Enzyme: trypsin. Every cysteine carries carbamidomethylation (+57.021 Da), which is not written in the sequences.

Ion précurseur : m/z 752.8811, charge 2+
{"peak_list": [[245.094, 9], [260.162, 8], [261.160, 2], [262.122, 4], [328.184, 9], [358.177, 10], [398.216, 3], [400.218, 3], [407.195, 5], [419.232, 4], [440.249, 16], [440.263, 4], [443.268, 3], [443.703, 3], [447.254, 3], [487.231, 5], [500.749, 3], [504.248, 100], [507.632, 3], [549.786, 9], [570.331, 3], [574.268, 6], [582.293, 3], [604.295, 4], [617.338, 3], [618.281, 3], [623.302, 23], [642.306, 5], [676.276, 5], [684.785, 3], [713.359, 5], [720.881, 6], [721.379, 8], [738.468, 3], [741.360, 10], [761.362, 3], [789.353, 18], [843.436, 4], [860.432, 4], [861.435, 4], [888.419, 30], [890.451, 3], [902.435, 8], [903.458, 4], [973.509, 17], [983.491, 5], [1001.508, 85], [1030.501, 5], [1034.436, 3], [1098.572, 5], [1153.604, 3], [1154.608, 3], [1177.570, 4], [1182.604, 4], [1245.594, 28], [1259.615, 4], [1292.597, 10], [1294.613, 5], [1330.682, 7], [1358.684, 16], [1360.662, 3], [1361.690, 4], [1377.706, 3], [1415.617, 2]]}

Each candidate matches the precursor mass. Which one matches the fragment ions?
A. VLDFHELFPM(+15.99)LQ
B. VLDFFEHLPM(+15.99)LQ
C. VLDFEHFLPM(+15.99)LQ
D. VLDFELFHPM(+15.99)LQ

The answer is C.

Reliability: 0.99
Fragment matches: 245.094 -> int. PM(+15.99), 260.162 -> y2, 261.160 -> int. FL, 328.184 -> b3, 358.177 -> int. LPM(+15.99), 398.216 -> int. HFL, 407.195 -> y3, 440.249 -> y4-CH4SO, 504.248 -> y4, 549.786 -> b9^2+, 604.295 -> b5, 617.338 -> y5, 623.302 -> b10^2+, 713.359 -> a6, 720.881 -> parent-CH4SO^2+, 721.379 -> parent-CH4SO^2+ isotope, 741.360 -> b6, 860.432 -> a7, 861.435 -> a7 isotope, 888.419 -> b7, 973.509 -> a8, 983.491 -> b8-H2O, 1001.508 -> b8, 1030.501 -> y8, 1098.572 -> b9, 1177.570 -> y9, 1245.594 -> b10, 1292.597 -> y10, 1330.682 -> a11, 1358.684 -> b11